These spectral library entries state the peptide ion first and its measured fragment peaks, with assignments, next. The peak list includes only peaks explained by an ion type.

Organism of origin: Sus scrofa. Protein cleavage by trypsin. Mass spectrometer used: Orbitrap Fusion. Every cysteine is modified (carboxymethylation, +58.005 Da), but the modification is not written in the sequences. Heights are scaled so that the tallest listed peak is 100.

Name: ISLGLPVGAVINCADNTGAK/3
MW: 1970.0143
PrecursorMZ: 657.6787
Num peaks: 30
173.128 12 a2
201.123 11 b2
228.134 10 int IN
254.149 9 int PVG
258.145 10 y3-NH3
325.187 17 int PVGA
343.232 8 a4
353.219 11 b4-H2O
371.229 18 b4
376.216 9 y4
424.255 22 int PVGAV
456.316 9 a5
484.315 10 b5
490.262 17 y5
537.340 13 int PVGAVI
605.289 25 y6
676.327 38 y7
737.456 16 b8
744.362 22 y15^2
790.482 9 b9-H2O
808.493 30 b9
837.341 50 y8
889.544 10 b10-H2O
907.561 17 b10
934.353 20 y9-NH3
951.383 100 y9
1047.446 16 y10-NH3
1064.466 54 y10
1163.543 12 y11
1291.590 15 y13
Est. probability: 99%